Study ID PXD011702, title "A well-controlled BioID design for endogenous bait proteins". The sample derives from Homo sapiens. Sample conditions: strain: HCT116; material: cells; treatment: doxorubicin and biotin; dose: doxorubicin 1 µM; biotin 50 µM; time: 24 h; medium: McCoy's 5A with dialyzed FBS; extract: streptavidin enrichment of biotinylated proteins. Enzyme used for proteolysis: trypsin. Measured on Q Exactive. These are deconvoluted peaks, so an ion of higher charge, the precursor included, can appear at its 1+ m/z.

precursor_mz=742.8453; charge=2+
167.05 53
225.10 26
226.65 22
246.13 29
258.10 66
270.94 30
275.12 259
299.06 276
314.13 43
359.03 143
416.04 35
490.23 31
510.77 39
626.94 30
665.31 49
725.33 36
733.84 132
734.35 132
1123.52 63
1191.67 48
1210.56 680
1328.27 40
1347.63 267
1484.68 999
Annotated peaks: {"prec+": 1484.68, "y12+": 1210.56, "y13+": 1347.63, "b2+": 275.12, "prec-H2O++": 733.84, "prec-H2O++ isotope": 734.35, "y11+": 1123.52, "y13-H2O++": 665.31, "int. HS": 225.10}
Top candidate: HHSSSSQSGSSIQR, probability 0.60
Observed mass: 1483.676 Da